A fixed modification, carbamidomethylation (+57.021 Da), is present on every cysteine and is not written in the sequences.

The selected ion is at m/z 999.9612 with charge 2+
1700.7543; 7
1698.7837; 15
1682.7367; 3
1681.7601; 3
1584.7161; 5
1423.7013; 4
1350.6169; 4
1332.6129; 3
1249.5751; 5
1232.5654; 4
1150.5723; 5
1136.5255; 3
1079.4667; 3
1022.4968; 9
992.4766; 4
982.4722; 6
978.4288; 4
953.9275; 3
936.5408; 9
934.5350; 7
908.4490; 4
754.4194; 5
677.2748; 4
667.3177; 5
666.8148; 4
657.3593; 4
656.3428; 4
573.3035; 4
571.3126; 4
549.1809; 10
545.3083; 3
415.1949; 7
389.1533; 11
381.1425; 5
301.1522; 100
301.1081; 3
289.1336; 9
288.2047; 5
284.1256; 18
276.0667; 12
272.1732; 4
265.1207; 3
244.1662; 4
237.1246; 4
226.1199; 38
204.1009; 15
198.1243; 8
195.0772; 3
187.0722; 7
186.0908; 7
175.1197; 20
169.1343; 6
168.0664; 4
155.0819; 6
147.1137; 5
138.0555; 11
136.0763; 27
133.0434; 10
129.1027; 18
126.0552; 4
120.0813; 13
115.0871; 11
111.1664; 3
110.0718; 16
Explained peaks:
ion	m/z
y3	301.1522
int. PQ	226.1199
immonium Y	136.0763
y3-NH3	284.1256
b15	1698.7837
y2	204.1009
immonium F	120.0813
b2	276.0667
b3	389.1533
b4	549.1809
a1	133.0434
int. CK	289.1336
int. PQ-CO	198.1243
y4	415.1949
y2-NH3	187.0722
int. PG	155.0819
b14	1584.7161
b11	1249.5751
b12-H2O²⁺ iso1	667.3177
y11-H2O	1150.5723
int. PGFTGL	573.3035
b11-NH3	1232.5654
b8	978.4288
b12	1350.6169
b12-H2O²⁺	666.8148
b5	677.2748
int. TY-CO	237.1246
int. TY	265.1207
b12-H2O	1332.6129
b15-NH3	1681.7601
b9	1079.4667
b17-NH3²⁺	953.9275
First choice: CDLCKPGFTGLTYANPQG
Estimated probability: 99%
Also possible: none
Mods: only the fixed ones | Mass error: +5.2 ppm | Share of listed intensity explained: 64% | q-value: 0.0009 | Protein: Laminin subunit beta-3 (LAMB3, Q13751) | Position in protein: 410-427 | Species: Homo sapiens | Observed mass: 1997.908 Da

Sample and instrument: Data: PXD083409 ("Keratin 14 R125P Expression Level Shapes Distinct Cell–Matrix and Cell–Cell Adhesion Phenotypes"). The sample derives from Homo sapiens. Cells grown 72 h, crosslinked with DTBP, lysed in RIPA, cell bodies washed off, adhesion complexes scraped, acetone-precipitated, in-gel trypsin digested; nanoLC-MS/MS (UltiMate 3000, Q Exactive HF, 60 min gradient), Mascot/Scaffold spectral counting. Sample conditions: material: integrin adhesion complexes from keratinocytes; time: 72 h culture; extract: DTBP-crosslinked integrin adhesion complex isolation, in-gel trypsin digestion. Protease used: trypsin. The measurements were made on Q Exactive HF.